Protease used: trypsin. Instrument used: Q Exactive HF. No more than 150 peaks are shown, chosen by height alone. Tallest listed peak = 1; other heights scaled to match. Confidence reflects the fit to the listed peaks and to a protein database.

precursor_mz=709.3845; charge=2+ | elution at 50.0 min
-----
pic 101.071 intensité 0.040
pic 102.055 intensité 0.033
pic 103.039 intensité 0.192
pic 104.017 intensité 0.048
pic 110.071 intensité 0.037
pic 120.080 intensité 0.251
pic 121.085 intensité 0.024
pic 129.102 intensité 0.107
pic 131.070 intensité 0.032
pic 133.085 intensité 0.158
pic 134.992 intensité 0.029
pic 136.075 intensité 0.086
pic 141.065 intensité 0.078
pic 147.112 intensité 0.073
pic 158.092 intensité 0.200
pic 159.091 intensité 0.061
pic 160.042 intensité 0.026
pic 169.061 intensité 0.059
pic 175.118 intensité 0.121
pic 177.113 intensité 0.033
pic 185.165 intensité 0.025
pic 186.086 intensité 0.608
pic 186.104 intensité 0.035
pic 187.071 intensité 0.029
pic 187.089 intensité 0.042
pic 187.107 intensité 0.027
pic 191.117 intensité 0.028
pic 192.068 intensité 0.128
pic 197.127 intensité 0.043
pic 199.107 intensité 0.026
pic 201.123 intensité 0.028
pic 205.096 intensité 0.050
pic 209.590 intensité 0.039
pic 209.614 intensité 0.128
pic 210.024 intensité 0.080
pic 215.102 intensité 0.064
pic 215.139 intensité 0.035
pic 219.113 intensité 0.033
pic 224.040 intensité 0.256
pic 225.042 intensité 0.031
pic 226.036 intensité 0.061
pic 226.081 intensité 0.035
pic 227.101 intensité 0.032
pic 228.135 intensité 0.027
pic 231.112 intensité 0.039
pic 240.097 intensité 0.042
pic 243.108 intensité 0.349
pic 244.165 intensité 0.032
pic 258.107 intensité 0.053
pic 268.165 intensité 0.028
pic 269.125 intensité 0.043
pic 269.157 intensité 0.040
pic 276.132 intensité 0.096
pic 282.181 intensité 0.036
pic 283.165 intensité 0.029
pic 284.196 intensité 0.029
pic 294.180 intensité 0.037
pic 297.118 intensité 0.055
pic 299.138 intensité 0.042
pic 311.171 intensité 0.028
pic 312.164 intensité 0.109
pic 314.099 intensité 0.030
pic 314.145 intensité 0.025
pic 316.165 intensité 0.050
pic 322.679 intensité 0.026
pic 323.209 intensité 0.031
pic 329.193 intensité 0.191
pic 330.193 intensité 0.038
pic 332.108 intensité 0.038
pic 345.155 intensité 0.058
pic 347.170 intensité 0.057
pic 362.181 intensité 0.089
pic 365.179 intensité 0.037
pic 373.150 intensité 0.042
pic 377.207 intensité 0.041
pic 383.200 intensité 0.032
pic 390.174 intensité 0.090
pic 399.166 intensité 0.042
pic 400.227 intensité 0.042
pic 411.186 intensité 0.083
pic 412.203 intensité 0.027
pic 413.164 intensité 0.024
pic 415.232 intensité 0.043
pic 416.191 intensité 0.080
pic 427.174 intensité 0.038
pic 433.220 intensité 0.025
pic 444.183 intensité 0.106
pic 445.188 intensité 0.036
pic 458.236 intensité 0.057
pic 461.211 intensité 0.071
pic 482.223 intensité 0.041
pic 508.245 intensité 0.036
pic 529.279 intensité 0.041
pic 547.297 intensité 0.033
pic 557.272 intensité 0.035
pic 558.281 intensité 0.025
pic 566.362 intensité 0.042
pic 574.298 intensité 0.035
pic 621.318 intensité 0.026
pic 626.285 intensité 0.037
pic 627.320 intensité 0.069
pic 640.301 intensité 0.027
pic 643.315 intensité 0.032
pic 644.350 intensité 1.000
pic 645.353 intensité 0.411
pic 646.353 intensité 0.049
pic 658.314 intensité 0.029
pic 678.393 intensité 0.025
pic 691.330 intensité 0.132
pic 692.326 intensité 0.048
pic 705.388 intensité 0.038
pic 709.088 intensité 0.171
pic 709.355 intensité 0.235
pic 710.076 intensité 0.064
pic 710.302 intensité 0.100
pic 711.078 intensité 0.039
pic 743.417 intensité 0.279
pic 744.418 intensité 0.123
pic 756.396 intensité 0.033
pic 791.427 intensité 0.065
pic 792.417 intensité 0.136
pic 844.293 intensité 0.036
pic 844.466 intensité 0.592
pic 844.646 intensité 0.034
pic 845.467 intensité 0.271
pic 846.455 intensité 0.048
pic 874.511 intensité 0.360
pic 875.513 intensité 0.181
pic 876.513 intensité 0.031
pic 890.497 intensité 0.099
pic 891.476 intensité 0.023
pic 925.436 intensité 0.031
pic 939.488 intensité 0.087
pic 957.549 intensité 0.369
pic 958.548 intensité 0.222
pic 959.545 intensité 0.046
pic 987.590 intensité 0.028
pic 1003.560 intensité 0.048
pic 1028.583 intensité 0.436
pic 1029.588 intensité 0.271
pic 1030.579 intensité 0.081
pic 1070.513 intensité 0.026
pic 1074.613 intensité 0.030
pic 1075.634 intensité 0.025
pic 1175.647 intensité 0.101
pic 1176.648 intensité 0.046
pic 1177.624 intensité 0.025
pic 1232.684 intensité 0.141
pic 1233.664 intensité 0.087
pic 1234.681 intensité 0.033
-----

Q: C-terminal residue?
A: R, arginine.

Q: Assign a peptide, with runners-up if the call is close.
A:
1) NAGFALTVPFAPGR: secure

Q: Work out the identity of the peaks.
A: 175.118 = y1, 329.193 = y3, 400.227 = y4, 547.297 = y5, 644.350 = y6, 743.417 = y7, 844.466 = y8, 957.549 = y9, 1028.583 = y10, 1175.647 = y11, 1232.684 = y12, 186.086 = b2, 243.108 = b3, 390.174 = b4, 461.211 = b5, 574.298 = b6, 312.164 = y3-17, 383.200 = y4-17, 627.320 = y6-17, 169.061 = b2-17, 226.081 = b3-17, 373.150 = b4-17, 444.183 = b5-17, 557.272 = b6-17, 658.314 = b7-17, 756.396 = b8-18, 158.092 = a2, 362.181 = a4, 433.220 = a5, 191.117 = internal-FA-28, 197.127 = internal-VP, 201.123 = internal-TV, 205.096 = internal-GF, 215.139 = internal-LT, 219.113 = internal-FA, 276.132 = internal-AGF, 316.165 = internal-PFA, 347.170 = internal-AGFA, 415.232 = internal-VPFA, 120.080 = imm. F, 121.085 = imm. F 13C, 187.089 = b2 13C, 330.193 = y3 13C, 445.188 = b5-17 13C, 645.353 = y6 13C, 646.353 = y6 13C2, 744.418 = y7 13C, 845.467 = y8 13C, 958.548 = y9 13C, 959.545 = y9 13C2, 1029.588 = y10 13C, 1176.648 = y11 13C

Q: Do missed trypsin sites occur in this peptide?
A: The peptide contains none.

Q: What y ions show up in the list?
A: y1, y3, y4, y5, y6, y7, y8, y9, y10, y11 and y12.

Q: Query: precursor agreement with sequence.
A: The calculated m/z is 709.3830, so the error is +2.2 ppm.